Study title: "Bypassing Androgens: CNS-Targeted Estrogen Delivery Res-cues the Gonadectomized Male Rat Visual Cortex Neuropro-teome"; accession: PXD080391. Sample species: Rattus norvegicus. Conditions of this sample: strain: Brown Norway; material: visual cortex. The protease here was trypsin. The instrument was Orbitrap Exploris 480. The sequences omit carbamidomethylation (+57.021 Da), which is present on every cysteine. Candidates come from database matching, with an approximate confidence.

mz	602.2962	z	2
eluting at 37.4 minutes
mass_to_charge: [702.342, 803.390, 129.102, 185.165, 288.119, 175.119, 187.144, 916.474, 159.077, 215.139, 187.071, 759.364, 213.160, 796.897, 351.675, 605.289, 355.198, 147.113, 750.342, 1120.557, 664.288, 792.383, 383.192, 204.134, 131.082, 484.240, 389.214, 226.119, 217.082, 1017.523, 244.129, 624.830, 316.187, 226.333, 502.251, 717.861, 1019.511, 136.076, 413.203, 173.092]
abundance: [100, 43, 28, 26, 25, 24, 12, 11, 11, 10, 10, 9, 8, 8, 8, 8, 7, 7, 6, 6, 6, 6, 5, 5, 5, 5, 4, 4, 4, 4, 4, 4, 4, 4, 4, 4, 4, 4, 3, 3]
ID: ADTLTPSEVDR [99%]
Modified residues: none
Elemental formula: C49H82N14O21
Theoretical neutral mass: 1202.5779 Da
Bonds covered: 7 of 10
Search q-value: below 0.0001
Order not shown by the fragments: A1-D2, S7-E8, V9-D10
Fragment annotation:
175.119	y1
389.214	y3
605.289	y5
702.342	y6
351.675	y6(2+)
803.390	y7
916.474	y8
1017.523	y9
187.071	b2
288.119	b3
502.251	b5
383.192	b4-H2O
484.240	b5-H2O
159.077	a2
187.144	int(TL-CO)
215.139	int(TL)
217.082	int(DT)
316.187	int(TLT)
413.203	int(PSEV)
Probable second peptide in the scan: VLSAADKTNIKNCWGK, charge 3, m/z 602.32; its peaks: y1 147.113, y2 204.134, b2 213.160, y5 664.288, y6 792.383, y8 1019.511, y9 1120.557